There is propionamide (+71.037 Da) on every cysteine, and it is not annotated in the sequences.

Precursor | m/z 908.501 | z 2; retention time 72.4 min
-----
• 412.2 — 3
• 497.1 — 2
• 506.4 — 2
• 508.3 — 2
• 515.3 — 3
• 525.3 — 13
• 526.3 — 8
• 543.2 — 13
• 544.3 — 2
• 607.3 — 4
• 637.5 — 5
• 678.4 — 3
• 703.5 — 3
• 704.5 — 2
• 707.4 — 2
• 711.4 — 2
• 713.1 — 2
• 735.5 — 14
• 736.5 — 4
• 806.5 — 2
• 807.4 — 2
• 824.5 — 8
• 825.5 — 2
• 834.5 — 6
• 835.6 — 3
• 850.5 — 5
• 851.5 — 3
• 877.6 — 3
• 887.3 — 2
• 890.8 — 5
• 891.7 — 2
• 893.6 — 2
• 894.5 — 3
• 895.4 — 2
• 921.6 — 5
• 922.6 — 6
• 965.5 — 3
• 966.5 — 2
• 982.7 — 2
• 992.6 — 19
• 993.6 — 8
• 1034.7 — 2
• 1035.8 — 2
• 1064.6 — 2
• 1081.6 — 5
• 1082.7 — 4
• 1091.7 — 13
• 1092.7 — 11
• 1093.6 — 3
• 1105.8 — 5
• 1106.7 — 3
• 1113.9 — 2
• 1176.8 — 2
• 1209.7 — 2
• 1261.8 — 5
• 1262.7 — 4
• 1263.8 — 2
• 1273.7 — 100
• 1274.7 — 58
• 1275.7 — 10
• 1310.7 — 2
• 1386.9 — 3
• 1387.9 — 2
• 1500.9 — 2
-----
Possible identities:
1) ESVNIPAISAVGATFALR, very strong, 99%
Chemical formula: C81H134N22O25; Calculated mass: 1814.9890 Da; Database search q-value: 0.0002; Order not shown by the fragments: E1-N4, P6-A7, S9-A10, F15-R18
Fragment assignments: 412.2 -> b4-H2O; 506.4 -> y4; 515.3 -> a5; 525.3 -> b5-H2O; 543.2 -> b5; 544.3 -> b5 iso1; 607.3 -> y5; 637.5 -> y13++; 678.4 -> y6; 711.4 -> b7; 735.5 -> y7; 736.5 -> y7 iso1; 806.5 -> b8-H2O; 807.4 -> b8-NH3; 824.5 -> b8; 825.5 -> b8 iso1; 834.5 -> y8; 835.6 -> y8 iso1; 894.5 -> b9-NH3; 895.4 -> b9-NH3 iso1; 965.5 -> b10-NH3; 992.6 -> y10; 993.6 -> y10 iso1; 1064.6 -> b11-NH3; 1081.6 -> b11; 1082.7 -> b11 iso1; 1105.8 -> y11; 1106.7 -> y11 iso1; 1209.7 -> b13; 1273.7 -> y13; 1274.7 -> y13 iso1; 1386.9 -> y14; 1387.9 -> y14 iso1

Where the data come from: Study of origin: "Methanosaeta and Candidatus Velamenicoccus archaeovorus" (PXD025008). Sample details: run type: fraction series; organism: Methanosaeta and Candidatus Velamenicoccus archaeovorus (enrichment culture); material: cells; medium: methanogenic medium with limonene as carbon source; extract: 10 000 S pellet (10kS cells); fraction: gel slice 02. The enzyme used for digestion was trypsin. MS instrument: LTQ Orbitrap Velos | fragmentation: CID. Expect fragment mass errors of up to 0.5 m/z.